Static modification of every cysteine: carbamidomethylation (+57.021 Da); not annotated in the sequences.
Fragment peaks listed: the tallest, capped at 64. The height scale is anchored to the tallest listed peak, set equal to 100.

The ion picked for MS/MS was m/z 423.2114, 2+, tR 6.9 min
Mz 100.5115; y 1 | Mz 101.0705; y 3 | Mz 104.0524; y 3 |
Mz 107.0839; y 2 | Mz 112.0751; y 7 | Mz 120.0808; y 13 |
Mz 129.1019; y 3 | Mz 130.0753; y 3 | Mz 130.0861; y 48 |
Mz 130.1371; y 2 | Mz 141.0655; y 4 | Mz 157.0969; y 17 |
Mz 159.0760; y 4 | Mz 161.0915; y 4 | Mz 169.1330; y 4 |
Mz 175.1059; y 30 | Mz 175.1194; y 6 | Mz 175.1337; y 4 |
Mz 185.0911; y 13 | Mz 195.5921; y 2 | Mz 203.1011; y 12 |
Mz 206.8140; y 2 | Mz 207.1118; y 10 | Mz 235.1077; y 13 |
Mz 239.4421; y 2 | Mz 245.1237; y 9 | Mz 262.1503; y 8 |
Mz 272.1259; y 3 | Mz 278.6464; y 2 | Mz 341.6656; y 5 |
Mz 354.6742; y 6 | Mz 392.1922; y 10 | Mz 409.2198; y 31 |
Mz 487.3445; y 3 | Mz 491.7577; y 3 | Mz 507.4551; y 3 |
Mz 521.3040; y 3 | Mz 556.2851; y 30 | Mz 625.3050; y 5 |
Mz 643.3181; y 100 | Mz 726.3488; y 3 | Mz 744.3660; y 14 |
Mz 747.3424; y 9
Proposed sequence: TTSFFSR
Estimated confidence: almost certain, 99%
Mods: none
Calculated mass: 844.4079 Da
Share of listed intensity explained: 68%
Backbone bonds with an ion: 6 of 6
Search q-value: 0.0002
Residues the ladder does not order: none
Peak identities: 120.0808 -> imm. F; 175.1059 -> a2; 175.1194 -> y1; 185.0911 -> b2-H2O; 203.1011 -> b2; 207.1118 -> internal SF-CO; 235.1077 -> internal SF; 245.1237 -> y2-NH3; 262.1503 -> y2; 272.1259 -> b3-H2O; 278.6464 -> y4++; 392.1922 -> y3-NH3; 409.2198 -> y3; 556.2851 -> y4; 625.3050 -> y5-H2O; 643.3181 -> y5; 726.3488 -> y6-H2O; 744.3660 -> y6

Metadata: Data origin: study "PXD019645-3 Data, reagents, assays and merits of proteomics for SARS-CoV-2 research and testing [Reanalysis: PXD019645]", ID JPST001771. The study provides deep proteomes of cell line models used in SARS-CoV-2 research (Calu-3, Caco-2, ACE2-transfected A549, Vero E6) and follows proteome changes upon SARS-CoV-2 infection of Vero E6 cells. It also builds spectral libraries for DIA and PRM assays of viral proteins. Sample conditions: material: cells. Protein digestion was performed with trypsin. The mass spectrometer was Orbitrap Fusion Lumos.